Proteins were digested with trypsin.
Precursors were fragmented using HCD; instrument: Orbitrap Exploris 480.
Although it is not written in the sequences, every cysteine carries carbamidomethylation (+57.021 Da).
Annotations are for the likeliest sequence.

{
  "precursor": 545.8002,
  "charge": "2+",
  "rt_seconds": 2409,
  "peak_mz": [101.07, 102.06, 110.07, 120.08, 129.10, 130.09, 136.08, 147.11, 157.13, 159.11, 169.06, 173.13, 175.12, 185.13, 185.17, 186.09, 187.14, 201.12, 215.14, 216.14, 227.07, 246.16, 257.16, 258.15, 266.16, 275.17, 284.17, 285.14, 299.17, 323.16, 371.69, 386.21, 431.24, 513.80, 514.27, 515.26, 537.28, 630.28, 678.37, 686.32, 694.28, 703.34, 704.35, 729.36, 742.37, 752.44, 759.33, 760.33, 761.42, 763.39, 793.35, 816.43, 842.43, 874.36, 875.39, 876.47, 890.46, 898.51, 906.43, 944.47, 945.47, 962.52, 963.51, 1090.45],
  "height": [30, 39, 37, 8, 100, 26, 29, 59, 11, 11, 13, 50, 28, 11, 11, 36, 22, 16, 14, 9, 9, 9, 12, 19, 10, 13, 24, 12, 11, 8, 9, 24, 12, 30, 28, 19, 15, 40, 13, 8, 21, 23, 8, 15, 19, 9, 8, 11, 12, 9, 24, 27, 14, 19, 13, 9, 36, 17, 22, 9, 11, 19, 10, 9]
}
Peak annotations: 129.10 is y1-H2O | 147.11 is y1 | 102.06 is imm E | 513.80 is p-CH4SO 2+ | 101.07 is imm Q | 816.43 is b7 | 130.09 is y1-NH3 | 703.34 is b6 | 258.15 is y2-NH3 | 537.28 is p-NH3 2+ | 275.17 is y2 | 257.16 is y2-H2O | 945.47 is y8-NH3 | 944.47 is b8 | 686.32 is b6-NH3
Ranked matches: {"KAM[Oxidation]ENLLQK": "60%"}
Precursor neutral mass: 1089.586 Da